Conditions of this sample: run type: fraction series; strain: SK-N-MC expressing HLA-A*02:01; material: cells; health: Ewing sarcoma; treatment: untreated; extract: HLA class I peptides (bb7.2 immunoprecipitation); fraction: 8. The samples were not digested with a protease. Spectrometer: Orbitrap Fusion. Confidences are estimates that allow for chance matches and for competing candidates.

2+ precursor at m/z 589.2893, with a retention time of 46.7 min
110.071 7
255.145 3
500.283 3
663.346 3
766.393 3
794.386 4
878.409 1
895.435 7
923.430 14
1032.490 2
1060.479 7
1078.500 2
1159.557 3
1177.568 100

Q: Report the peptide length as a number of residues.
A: It has 9 residues.

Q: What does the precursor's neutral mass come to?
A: The value is 1176.564 Da, the product of (m/z − 1.00728) and 2.

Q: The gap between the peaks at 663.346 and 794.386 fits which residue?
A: The separation is 131.040, consistent with methionine (M) at residue mass 131.040.

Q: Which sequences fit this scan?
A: RITEYMEHV [99%]

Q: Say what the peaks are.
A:
255.145	y2
500.283	b4
663.346	b5
794.386	b6
923.430	b7
1060.479	b8
766.393	a6
895.435	a7
1032.490	a8
1177.568	prec
110.071	imm. H

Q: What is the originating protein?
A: Oxysterol-binding protein-related protein 2 (OSBPL2, Q9H1P3), residues 106 to 114.

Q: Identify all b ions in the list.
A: b4, b5, b6, b7 and b8.

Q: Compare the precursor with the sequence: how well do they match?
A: Taking 589.2871 as the calculated m/z, the error equals +3.7 ppm.

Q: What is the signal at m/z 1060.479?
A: The signal at m/z 1060.479 corresponds to b8, namely the first 8 residues (RITEYMEH), charge 1+.